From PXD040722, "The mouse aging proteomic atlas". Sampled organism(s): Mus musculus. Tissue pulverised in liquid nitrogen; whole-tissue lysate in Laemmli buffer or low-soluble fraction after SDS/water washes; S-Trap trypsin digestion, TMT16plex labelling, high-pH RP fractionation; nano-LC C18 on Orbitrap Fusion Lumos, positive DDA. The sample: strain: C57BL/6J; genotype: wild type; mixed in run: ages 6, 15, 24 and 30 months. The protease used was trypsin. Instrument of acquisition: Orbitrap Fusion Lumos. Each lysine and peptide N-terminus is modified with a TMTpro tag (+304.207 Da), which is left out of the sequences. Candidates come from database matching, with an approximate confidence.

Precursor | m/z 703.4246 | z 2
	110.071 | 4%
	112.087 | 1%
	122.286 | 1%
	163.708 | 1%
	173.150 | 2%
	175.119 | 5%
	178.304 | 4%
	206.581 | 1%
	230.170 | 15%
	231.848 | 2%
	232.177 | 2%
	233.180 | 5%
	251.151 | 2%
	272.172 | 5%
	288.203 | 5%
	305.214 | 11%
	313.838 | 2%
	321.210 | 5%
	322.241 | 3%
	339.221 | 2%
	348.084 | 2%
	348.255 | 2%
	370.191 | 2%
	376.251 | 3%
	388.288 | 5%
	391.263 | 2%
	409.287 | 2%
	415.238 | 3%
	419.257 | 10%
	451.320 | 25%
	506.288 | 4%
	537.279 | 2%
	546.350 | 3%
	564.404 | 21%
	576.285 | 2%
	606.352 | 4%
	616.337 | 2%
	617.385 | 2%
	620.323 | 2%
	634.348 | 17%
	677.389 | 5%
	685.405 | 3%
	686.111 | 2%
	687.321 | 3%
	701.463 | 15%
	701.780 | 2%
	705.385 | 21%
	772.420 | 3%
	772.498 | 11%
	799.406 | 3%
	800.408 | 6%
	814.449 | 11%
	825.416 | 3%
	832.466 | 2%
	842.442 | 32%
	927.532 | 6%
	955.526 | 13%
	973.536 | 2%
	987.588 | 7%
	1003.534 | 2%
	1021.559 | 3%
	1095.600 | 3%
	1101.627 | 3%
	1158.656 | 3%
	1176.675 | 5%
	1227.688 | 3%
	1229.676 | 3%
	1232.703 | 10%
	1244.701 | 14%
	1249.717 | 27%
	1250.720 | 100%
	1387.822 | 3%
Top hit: NSQAHLK (firm, 99%)
Modified residues: only the fixed ones
Calculated mass: 1404.8334 Da
Intensity explained: 43%
Cleavages seen: 6 of 6
Measured neutral mass: 1404.835 Da
Order taken from the database: none
Fragment assignments: 110.07 imm. H, 305.21 whole tag, 391.26 a1, 419.26 b1, 451.32 y1, 506.29 b2, 564.40 y2, 606.35 a3, 616.34 b3-H2O, 634.35 b3, 677.39 a4, 701.46 y3, 705.39 b4, 772.50 y4, 814.45 a5, 825.42 b5-NH3, 842.44 b5, 927.53 a6, 955.53 b6, 987.59 y6